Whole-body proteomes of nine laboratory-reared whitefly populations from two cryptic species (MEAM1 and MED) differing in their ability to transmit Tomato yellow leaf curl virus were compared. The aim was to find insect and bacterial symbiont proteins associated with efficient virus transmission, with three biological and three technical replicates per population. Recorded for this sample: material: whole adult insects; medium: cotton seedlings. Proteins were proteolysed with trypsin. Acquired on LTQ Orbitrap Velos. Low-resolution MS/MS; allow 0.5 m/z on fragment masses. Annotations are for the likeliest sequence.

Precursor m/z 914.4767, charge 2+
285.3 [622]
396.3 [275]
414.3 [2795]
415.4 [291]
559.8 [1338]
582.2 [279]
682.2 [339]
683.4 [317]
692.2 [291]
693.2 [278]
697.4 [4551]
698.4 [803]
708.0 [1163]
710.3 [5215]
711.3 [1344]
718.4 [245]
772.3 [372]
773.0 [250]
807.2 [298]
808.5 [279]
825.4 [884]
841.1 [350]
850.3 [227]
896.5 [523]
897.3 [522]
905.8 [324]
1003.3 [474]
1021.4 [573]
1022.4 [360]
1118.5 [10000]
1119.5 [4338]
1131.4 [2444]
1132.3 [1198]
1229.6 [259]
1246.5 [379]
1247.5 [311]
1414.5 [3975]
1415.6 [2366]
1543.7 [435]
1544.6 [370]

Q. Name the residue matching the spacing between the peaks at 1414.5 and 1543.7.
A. That is a gap of 129.2, so it matches glutamate (E) (residue mass 129.0).

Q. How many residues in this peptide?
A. It contains 16 residues.

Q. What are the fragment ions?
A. y6 at 697.4; y7 at 825.4; y9 at 1021.4; y10 at 1118.5; y10 2+ at 559.8; y11 at 1246.5; y13 at 1414.5; y13 2+ at 708.0; y14 at 1543.7; y14 2+ at 772.3; y15 2+ at 841.1; b3 at 414.3; b6 at 710.3; b10 at 1131.4; y11-NH3 at 1229.6; b6-H2O at 692.2; a6 at 682.2; b3 isotope at 415.4; y6 isotope at 698.4; b6 isotope at 711.3; y9 isotope at 1022.4; y10 isotope at 1119.5; b10 isotope at 1132.3; y11 isotope at 1247.5; y13 isotope at 1415.6; y14 isotope at 1544.6

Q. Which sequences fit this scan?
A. FHEPAQPPVQPPVQTR
P(correct): 99%

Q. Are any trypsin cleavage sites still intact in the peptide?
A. Missed sites: 0.

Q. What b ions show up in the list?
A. b3, b6 and b10.